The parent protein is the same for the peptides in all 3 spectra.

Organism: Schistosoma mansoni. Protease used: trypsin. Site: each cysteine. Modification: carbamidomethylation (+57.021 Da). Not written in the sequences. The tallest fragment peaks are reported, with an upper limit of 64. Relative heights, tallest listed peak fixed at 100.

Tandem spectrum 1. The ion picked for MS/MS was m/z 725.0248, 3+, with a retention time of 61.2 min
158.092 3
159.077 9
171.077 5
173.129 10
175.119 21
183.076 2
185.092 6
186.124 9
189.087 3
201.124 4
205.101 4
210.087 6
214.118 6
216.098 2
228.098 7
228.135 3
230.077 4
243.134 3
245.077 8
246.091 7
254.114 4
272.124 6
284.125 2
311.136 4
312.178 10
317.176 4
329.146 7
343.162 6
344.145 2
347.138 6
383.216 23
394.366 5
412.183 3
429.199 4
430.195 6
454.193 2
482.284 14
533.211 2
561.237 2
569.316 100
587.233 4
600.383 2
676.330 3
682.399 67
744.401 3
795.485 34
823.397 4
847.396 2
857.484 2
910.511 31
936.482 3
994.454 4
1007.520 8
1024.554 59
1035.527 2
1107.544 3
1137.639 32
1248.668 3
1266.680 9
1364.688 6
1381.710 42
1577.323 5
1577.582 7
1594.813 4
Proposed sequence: GTSTTMNVDELNDLISVAHR
Conf.: confident
Not ruled out: none found
Fragment matches:
175.119: y1+
312.178: y2+
383.216: y3+
482.284: y4+
569.316: y5+
682.399: y6+
795.485: y7+
910.511: y8+
1024.554: y9+
1137.639: y10+
1266.680: y11+
1381.710: y12+
1594.813: y14+
159.077: b2+
158.092: y1-NH3+
1007.520: y9-NH3+
1248.668: y11-H2O+
1364.688: y12-NH3+
228.098: b3-H2O+
329.146: b4-H2O+
430.195: b5-H2O+
561.237: b6-H2O+
171.077: TS-H2O internal
173.129: IS-CO internal
186.124: NV-CO internal
189.087: TS internal
201.124: IS internal
214.118: NV internal
228.135: LN internal
230.077: ND internal
243.134: EL internal
245.077: DE internal
246.091: MN internal
343.162: LND internal
344.145: VDE internal
347.138: TMN internal

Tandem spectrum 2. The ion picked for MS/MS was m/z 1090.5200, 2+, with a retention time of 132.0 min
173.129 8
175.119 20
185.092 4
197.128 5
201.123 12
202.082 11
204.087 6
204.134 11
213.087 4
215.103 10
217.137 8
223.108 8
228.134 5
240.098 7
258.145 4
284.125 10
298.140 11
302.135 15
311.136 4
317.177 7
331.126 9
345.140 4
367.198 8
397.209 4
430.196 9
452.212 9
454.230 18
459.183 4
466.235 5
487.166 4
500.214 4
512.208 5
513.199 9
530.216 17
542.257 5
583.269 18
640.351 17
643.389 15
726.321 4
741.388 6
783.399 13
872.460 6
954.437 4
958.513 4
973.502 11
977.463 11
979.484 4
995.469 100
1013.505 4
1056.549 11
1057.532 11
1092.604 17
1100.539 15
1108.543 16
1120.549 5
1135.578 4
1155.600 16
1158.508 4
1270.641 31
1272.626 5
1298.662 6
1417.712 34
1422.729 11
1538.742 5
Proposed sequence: NSEQAIDSNIIPDSIESYGK
Conf.: confident
Not ruled out: none found
Fragment matches:
204.134: y2+
367.198: y3+
454.230: y4+
583.269: y5+
783.399: y7+
995.469: y9+
1108.543: y10+
1422.729: y13+
202.082: b2+
331.126: b3+
459.183: b4+
530.216: b5+
977.463: y9-H2O+
512.208: b5-H2O+
513.199: b5-NH3+
345.140: SEQ internal
430.196: IDSN internal

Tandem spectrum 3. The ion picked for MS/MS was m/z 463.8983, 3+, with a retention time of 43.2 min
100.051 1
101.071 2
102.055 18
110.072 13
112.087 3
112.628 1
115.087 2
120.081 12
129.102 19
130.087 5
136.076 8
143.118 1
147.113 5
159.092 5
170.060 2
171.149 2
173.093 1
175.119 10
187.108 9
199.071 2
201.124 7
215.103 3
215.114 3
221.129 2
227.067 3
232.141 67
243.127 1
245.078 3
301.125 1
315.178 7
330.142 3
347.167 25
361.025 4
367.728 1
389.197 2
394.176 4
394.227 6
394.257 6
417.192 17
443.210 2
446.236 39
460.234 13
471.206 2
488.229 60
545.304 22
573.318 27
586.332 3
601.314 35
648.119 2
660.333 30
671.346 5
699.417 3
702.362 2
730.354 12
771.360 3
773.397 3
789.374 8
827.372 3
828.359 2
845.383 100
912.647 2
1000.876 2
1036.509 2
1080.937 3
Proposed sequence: RMEAIEDVVDGR
Conf.: confident
Not ruled out: none found
Fragment matches:
175.119: y1+
232.141: y2+
347.167: y3+
446.236: y4+
545.304: y5+
660.333: y6+
789.374: y7+
417.192: b3+
488.229: b4+
601.314: b5+
730.354: b6+
845.383: b7+
215.114: y2-NH3+
330.142: y3-NH3+
771.360: y7-H2O+
471.206: b4-NH3+
827.372: b7-H2O+
828.359: b7-NH3+
389.197: a3+
460.234: a4+
573.318: a5+
702.362: a6+
187.108: DV-CO internal
215.103: DV internal
227.067: ED-H2O internal
245.078: ED internal
102.055: imm(E)
112.087: imm(R-NH3)

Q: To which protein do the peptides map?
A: MICOS complex subunit MIC60 (A0A3Q0KGG3).

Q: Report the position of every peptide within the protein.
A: NSEQAIDSNIIPDSIESYGK (268-287), GTSTTMNVDELNDLISVAHR (342-361), RMEAIEDVVDGR (481-492).

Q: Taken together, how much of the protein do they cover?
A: The coverage comes to 52 of 746 residues, or 7%.